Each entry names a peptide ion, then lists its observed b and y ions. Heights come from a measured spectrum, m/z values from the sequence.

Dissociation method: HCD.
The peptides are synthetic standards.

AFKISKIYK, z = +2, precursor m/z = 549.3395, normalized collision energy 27
147.113 222 y1
219.113 163 b2
310.176 244 y2
347.208 101 b3
423.260 106 y3
440.287 979 y7++
460.292 238 b4
476.287 49 b8++
513.821 359 y8++
547.324 40 b5
551.355 67 y4
638.387 540 y5
675.419 40 b6
751.471 999 y6
788.503 162 b7
879.566 590 y7
951.566 199 b8

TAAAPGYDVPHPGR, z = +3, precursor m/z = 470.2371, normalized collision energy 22
173.092 158 b2
233.630 2 y4++
244.129 211 b3
282.156 16 y5++
315.166 109 b4
329.193 40 y3
331.690 16 y6++
389.204 30 y7++
466.252 11 y4
470.735 27 y8++
499.246 29 y9++
547.773 999 y10++
563.305 128 y5
583.291 162 y11++
618.810 252 y12++
654.328 17 y13++
662.373 25 y6
747.331 4 b8
777.400 19 y7
940.464 8 y8
997.485 12 y9
1094.538 11 y10

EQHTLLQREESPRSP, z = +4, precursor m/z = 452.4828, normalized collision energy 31
116.071 62 y1
203.103 39 y2
228.632 120 y4++
359.204 100 y3
395.167 39 b3
456.257 618 y4
479.241 115 y8++
496.215 33 b4
517.274 34 y13+++
543.270 999 y9++
599.812 580 y10++
609.299 22 b5
656.354 113 y11++
672.331 32 y6
706.878 44 y12++
801.374 28 y7

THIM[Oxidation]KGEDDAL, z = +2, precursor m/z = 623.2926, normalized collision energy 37
132.102 155 y1
203.139 82 y2
239.114 999 b2
352.198 283 b3
407.200 77 b7++
464.713 178 b8++
499.233 152 b4
522.227 148 b9++
627.328 41 b5
684.350 28 b6
747.352 90 y7
813.392 84 b7
894.387 61 y8
928.419 90 b8
1007.471 75 y9
1114.483 27 b10